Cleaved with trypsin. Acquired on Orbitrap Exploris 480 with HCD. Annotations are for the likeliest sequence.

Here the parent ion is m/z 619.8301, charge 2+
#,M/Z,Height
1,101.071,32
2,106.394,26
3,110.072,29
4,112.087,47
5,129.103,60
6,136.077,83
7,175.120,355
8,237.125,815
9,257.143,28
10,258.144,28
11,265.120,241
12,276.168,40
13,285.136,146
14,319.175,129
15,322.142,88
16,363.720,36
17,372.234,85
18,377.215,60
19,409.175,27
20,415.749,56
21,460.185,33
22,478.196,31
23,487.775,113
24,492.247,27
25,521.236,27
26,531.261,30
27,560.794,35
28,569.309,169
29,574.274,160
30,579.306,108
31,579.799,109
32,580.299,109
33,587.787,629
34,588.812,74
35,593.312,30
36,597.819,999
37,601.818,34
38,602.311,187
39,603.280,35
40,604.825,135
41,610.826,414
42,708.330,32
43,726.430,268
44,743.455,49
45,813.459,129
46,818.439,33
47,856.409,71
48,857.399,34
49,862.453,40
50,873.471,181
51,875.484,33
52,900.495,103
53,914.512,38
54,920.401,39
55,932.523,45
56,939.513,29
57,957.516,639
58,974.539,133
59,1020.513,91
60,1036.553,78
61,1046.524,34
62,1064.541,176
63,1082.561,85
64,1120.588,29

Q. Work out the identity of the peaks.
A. 175.120 y1 +R, 276.168 y2 +T, 377.215 y3 +T, 743.455 y6 +PIR, 372.234 y6(2+), 415.749 y7(2+) +S, 974.539 y9 +GS, 487.775 y9(2+), 569.309 y10(2+) +Y, 265.120 b2 +TY, 322.142 b3 +G, 409.175 b4 +S, 862.453 b8, 1064.541 b10 +TT, 726.430 y6-17, 363.720 y6-17(2+), 813.459 y7-17, 900.495 y8-17, 957.516 y9-17, 1120.588 y10-17, 560.794 y10-17(2+), 478.196 b5-18, 1046.524 b10-18, 237.125 a2, 1036.553 a10, 610.826 precursor-18(2+), 112.087 imm(R-17), 136.077 imm(Y)

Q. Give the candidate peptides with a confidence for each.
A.
1. TYGSSPIRTTR - 0.99

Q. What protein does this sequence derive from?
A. Dihydroprymidine dehydrogenase domain II, 4Fe-4S cluster (DEACI_4127, A0A8S0WRH5), residues 853 to 863.

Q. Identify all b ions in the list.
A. b2, b3, b4, b8 and b10.